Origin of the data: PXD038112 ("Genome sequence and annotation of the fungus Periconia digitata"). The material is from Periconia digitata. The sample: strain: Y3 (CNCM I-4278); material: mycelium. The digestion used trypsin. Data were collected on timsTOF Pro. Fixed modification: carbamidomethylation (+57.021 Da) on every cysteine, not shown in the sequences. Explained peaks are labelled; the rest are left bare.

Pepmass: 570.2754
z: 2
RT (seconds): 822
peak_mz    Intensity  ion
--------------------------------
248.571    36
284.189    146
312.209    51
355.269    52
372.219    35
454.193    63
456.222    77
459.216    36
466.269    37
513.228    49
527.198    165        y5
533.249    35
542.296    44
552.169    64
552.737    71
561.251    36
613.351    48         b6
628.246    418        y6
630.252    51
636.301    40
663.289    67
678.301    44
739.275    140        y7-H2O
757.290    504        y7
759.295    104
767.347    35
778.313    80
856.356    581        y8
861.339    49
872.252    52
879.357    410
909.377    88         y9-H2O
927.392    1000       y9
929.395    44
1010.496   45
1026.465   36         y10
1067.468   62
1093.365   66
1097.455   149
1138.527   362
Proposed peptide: IVAVETGGCPH [99%]
Modified residues: only the fixed ones | Calculated mass: 1138.5441 Da | Precursor error: -6.9 ppm | Backbone bonds with an ion: 6 of 10 | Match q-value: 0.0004 | Order taken from the database: G7-H11